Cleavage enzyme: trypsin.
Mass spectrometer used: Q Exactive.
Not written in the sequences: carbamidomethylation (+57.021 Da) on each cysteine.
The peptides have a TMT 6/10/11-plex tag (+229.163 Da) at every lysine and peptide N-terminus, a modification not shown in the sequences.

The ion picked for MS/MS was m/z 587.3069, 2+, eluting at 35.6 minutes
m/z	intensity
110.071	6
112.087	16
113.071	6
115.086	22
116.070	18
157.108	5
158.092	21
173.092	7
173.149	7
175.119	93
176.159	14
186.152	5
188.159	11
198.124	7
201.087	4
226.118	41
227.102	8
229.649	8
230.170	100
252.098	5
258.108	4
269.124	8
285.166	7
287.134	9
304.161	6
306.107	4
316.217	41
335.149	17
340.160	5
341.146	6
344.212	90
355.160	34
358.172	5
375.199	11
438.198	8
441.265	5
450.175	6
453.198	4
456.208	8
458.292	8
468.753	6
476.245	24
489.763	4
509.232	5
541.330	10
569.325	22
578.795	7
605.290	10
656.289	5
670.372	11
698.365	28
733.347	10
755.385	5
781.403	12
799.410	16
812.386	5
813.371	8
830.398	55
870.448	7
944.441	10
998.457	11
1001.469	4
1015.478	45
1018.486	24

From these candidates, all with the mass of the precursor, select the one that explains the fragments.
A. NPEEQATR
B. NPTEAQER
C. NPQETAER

C: NPQETAER.

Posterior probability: 0.99
Peak identities: {"112.087": "immonium R-NH3", "157.108": "y1-H2O", "158.092": "y1-NH3", "173.092": "int(TA)", "175.119": "y1", "198.124": "int(PQ-CO)", "201.087": "int(AE)", "226.118": "int(PQ)", "230.170": "intact tag", "258.108": "int(QE)", "287.134": "y2-NH3", "304.161": "y2", "316.217": "a1", "344.212": "b1", "355.160": "int(PQE)", "358.172": "y3-NH3", "375.199": "y3", "441.265": "b2", "456.208": "int(PQET)", "476.245": "y4", "541.330": "a3", "569.325": "b3", "578.795": "precursor-NH3^2", "605.290": "y5", "656.289": "int(PQETAE)", "670.372": "a4", "698.365": "b4", "733.347": "y6", "781.403": "b5-H2O", "799.410": "b5", "812.386": "y7-H2O", "813.371": "y7-NH3", "830.398": "y7", "870.448": "b6"}